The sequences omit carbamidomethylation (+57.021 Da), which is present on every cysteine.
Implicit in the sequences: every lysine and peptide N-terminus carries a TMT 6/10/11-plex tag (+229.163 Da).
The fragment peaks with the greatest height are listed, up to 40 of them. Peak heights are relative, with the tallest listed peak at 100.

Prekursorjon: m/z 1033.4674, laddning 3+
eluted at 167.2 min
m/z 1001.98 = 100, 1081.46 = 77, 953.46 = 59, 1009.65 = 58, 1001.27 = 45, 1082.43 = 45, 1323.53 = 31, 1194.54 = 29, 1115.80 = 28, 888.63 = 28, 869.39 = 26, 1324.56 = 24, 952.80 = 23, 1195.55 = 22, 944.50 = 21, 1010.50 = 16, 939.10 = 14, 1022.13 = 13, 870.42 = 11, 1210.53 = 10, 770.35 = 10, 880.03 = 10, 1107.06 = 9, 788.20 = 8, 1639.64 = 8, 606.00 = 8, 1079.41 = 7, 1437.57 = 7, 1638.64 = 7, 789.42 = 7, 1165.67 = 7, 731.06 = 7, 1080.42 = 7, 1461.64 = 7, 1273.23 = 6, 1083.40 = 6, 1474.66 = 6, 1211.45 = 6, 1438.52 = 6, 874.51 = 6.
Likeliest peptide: EMEQSMNMLNSNHELPDVSEFMTR, 0.99
Elemental formula: C125[13C]4H205N34[15N]O45S4; Monoisotopic mass: 3097.3816 Da; Intensity explained: 56%; Backbone bonds with an ion: 10 of 23; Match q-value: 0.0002; Stretches of unproven order: E1-N7, L9-N10, H13-E14, P16-D17, S19-E20, F21-R24
Marked peaks: 731.06 (y12++), 770.35 (y6), 788.20 (y13++), 869.39 (y7), 870.42 (y7 iso1), 888.63 (y15++ or b13++), 952.80 (b14++), 1009.65 (b15++), 1079.41 (b7), 1081.46 (y9), 1082.43 (y9 iso1), 1115.80 (b17++), 1194.54 (y10), 1195.55 (y10 iso1), 1210.53 (b8), 1211.45 (b8 iso1), 1273.23 (b20++), 1323.53 (b9 or y11), 1437.57 (b10), 1438.52 (b10 iso1), 1638.64 (b12), 1639.64 (b12 iso1)

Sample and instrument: The biological material was derived from Homo sapiens. Sample details: run type: fraction series; strain: Jurkat; material: cells; health: T-cell acute lymphoblastic leukemia cell line; time: 4 hours; tmt channels: vehicle (DMSO) x3, ALV1 1 µM, ALV2 1 µM; fraction: 4. Digestion enzyme: trypsin. Mass spectrometer Orbitrap Fusion Lumos, fragmentation CID. Expect fragment mass errors of up to 0.5 m/z.